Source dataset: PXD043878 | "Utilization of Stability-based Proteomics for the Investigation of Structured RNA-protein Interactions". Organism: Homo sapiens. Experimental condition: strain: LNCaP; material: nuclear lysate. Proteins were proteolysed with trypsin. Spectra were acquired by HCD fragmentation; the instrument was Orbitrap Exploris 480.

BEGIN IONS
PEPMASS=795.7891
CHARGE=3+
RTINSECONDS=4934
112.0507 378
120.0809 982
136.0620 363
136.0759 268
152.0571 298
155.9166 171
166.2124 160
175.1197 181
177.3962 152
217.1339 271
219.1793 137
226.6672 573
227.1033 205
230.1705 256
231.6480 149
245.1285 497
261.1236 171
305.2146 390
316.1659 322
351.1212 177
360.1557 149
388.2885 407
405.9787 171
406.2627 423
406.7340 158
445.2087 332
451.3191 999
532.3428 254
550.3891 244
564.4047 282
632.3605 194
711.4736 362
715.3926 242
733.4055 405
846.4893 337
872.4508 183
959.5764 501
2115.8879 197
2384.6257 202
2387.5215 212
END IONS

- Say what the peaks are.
  120.0809 F immonium | 305.2146 tag ion | 316.1659 int(PFA) | 406.2627 b1 | 445.2087 int(PFAE) | 451.3191 y1 | 564.4047 y2 | 632.3605 b3 | 711.4736 y3 | 715.3926 b4-H2O | 733.4055 b4 | 846.4893 b5 | 959.5764 b6

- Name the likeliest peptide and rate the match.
  [+304.2071]-TPETLLPFAEAEAFLK[+304.2071]
Assignment confidence: 99%

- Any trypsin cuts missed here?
  Count: 0.